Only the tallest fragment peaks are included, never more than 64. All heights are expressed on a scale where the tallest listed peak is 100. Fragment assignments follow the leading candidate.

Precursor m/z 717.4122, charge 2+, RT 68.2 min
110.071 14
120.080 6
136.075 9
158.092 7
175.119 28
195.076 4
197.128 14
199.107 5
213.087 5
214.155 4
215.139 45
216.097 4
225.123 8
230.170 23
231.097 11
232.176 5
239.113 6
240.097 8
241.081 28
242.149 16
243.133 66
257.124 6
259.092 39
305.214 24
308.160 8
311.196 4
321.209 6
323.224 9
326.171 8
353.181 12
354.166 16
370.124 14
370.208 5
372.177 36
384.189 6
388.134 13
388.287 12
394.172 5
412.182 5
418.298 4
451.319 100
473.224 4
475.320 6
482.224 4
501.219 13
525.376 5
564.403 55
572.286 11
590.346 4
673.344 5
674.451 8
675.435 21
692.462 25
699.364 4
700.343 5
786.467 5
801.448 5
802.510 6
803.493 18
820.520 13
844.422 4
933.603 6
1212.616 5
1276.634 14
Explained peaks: y1 451.319; y2 564.403; y3 692.462; y4 820.520; y5 933.603; b2 243.133; b3 372.177; b4 501.219; y3-H2O 674.451; y3-NH3 675.435; y4-H2O 802.510; y4-NH3 803.493; b2-H2O 225.123; b3-H2O 354.166; a2 215.139; a4 473.224; int LQ-CO 214.155; int EE-CO 231.097; int EE-H2O 241.081; int LQ 242.149; int QQ 257.124; int EE 259.092; int EEE-H2O 370.124; int LQQ 370.208; int EEE 388.134; intact tag 305.214
Shortlist:
1. LEEELQQLK(tmtpro)	0.99
Theoretical neutral mass: 1432.8098 Da | Matched intensity: 67% | Bonds covered: 7 of 8 | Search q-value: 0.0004 | Taxon: Mus musculus

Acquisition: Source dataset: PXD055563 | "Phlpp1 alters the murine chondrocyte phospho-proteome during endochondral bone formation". The origin of the sample is Mus musculus. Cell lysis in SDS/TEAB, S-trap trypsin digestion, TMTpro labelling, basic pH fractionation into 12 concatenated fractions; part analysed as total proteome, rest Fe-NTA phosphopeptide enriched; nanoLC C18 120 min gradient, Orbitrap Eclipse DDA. Sample conditions: material: chondrocytes; extract: total protein (unenriched); fraction: 01. Protease for the digest: trypsin.